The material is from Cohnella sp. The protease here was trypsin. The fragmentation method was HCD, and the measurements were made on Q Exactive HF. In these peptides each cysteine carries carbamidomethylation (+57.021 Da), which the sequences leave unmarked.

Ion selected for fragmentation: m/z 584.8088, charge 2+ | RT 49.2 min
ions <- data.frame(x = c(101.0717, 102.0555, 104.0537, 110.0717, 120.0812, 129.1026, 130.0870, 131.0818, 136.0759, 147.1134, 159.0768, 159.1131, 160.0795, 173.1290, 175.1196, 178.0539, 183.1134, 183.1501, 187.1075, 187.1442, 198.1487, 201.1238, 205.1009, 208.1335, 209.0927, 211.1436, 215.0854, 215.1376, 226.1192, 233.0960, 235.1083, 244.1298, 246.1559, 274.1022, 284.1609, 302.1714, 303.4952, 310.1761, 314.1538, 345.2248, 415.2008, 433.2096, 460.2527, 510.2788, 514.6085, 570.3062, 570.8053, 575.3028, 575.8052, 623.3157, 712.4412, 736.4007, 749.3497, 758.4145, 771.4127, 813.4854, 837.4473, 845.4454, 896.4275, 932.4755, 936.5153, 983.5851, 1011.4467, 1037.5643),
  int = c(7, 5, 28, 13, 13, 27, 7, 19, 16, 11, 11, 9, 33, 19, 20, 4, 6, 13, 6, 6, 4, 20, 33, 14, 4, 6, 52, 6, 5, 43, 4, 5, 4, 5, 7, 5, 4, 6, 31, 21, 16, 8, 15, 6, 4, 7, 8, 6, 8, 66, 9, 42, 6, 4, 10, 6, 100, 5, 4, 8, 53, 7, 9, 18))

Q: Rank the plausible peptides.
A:
* MTVTIYDVAR, probability 99%

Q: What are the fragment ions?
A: 175.1196 = y1; 246.1559 = y2; 345.2248 = y3; 460.2527 = y4; 623.3157 = y5; 736.4007 = y6; 837.4473 = y7; 936.5153 = y8; 1037.5643 = y9; 233.0960 = b2; 433.2096 = b4; 510.2788 = y9-H2O++; 215.0854 = b2-H2O; 314.1538 = b3-H2O; 415.2008 = b4-H2O; 205.1009 = a2; 575.8052 = precursor-H2O++; 173.1290 = TV-CO internal; 183.1134 = TV-H2O internal; 187.1442 = TI-CO internal; 201.1238 = TV internal; 215.1376 = TI internal; 284.1609 = TVT-H2O internal; 302.1714 = TVT internal; 104.0537 = imm M; 136.0759 = imm Y

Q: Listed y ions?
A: y1, y2, y3, y4, y5, y6, y7, y8 and y9.

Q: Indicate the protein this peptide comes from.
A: Catabolite control protein A (DFP98_103110, A0A3D9KJC7, Cohnella phaseoli), residues 1 to 10 (not unique: other genes encoding it, 1).